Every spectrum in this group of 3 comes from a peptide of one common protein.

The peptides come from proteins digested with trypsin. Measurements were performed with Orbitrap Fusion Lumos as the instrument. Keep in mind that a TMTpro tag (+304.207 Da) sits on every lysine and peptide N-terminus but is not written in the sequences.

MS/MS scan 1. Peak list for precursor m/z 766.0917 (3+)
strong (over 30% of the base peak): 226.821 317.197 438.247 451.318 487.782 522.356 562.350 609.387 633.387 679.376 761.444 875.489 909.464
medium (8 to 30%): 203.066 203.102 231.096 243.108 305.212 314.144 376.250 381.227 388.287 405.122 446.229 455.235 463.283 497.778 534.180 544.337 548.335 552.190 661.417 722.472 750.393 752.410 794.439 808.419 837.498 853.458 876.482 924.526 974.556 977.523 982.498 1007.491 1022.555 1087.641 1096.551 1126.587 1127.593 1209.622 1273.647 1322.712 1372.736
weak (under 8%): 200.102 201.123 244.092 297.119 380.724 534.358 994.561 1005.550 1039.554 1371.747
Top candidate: ASVAQNVILNETKDDA, secure
Peaks accounted for:
y4+ 752.410
y5+ 853.458
y6+ 982.498
y7+ 1096.551
y8+ 1209.622
y9+ 1322.712
b1+ 376.250
b2+ 463.283
b3+ 562.350
b4+ 633.387
b5+ 761.444
b6+ 875.489
b7+ 974.556
b8+ 1087.641
b3-H2O+ 544.337
a3+ 534.358
int. AQN 314.144
intact tag 305.212

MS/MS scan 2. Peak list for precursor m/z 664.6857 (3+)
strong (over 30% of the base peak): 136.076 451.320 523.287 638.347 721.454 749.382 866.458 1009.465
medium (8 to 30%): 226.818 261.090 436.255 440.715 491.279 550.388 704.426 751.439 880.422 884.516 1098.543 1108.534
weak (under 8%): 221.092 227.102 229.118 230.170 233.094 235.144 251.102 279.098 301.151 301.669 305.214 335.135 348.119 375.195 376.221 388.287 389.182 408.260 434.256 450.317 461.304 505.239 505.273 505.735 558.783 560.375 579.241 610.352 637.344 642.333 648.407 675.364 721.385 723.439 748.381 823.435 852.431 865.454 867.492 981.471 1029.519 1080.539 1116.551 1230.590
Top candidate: MSPEMEVYGNVK, secure
Peaks accounted for:
y1+ 451.320
y2+ 550.388
y4+ 721.454
y5+ 884.516
b1+ 436.255
b2+ 523.287
b4+ 749.382
b5+ 880.422
b6+ 1009.465
b7+ 1108.534
y4-NH3+ 704.426
y5-NH3+ 867.492
b2-H2O+ 505.273
a1+ 408.260
a4+ 721.385
a5+ 852.431
a6+ 981.471
a7+ 1080.539
int. YG 221.092
int. PE 227.102
int. EV 229.118
int. EM-CO 233.094
int. EM 261.090
int. YGN 335.135
Imm-Y 136.076
intact tag 305.214

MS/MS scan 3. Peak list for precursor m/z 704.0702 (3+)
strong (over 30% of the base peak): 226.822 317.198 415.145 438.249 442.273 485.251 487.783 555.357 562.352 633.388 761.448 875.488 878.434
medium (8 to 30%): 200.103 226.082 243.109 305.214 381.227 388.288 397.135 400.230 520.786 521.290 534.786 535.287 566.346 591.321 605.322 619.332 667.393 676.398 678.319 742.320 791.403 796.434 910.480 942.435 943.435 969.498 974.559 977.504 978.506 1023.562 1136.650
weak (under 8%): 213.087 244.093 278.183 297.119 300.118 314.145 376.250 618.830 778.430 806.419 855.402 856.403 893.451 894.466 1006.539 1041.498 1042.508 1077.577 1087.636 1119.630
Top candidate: ASVAQNVILNETKD, secure
Peaks accounted for:
y2+ 566.346
y3+ 667.393
y4+ 796.434
y5+ 910.480
y6+ 1023.562
y7+ 1136.650
b1+ 376.250
b3+ 562.352
b4+ 633.388
b5+ 761.448
b6+ 875.488
b7+ 974.559
b8+ 1087.636
y4-H2O+ 778.430
y5-NH3+ 893.451
y6-NH3+ 1006.539
y7-NH3+ 1119.630
int. AQN 314.145
intact tag 305.214

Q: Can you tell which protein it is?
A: Major outer membrane protein (Bd0427, Q6MQN4).

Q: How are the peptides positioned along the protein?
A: MSPEMEVYGNVK (201-212), ASVAQNVILNETKD (286-299), ASVAQNVILNETKDDA (286-301).

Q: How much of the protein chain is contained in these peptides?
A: 28 of 353 residues (8%).